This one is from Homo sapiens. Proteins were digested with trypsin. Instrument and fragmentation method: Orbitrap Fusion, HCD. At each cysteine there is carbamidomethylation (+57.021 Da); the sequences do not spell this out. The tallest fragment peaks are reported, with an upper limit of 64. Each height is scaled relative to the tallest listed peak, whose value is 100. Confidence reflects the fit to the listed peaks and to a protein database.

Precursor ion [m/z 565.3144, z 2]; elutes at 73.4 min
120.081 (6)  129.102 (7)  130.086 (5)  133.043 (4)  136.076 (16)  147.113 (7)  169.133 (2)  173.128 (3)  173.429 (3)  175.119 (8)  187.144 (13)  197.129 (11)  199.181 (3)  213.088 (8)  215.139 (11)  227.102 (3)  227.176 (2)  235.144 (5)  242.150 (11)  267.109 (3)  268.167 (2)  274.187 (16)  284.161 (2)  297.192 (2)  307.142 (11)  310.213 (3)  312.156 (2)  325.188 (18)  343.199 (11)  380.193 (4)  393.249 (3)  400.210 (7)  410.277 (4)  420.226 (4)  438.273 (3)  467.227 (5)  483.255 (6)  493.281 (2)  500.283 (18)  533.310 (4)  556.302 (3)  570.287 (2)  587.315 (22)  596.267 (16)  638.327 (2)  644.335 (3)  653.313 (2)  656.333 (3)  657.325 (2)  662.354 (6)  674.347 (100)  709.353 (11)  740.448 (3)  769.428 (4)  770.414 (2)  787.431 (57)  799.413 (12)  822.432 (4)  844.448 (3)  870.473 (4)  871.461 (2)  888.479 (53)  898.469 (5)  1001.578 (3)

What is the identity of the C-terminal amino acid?
Arginine (R)

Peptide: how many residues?
It has 11 residues.

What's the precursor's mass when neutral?
1128.614 Da = 2 × (m/z − 1.00728).

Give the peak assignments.
175.119 (y(1)); 274.187 (y(2)); 500.283 (y(4)); 587.315 (y(5)); 674.347 (y(6)); 787.431 (y(7)); 888.479 (y(8)); 242.150 (b(3)); 343.199 (b(4)); 483.255 (y(4)-NH3); 570.287 (y(5)-NH3); 656.333 (y(6)-H2O); 657.325 (y(6)-NH3); 769.428 (y(7)-H2O); 870.473 (y(8)-H2O); 871.461 (y(8)-NH3); 325.188 (b(4)-H2O); 438.273 (b(5)-H2O); 187.144 (LT-CO internal); 197.129 (LT-H2O internal); 215.139 (LT internal); 227.102 (PE internal)

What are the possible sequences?
GALTLSSPEVR (99%)

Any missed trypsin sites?
No missed cleavages.

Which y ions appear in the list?
y1, y2, y4, y5, y6, y7 and y8.

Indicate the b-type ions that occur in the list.
b3 and b4.

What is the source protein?
Exosome complex exonuclease RRP44 (DIS3, Q9Y2L1), residues 628 to 638.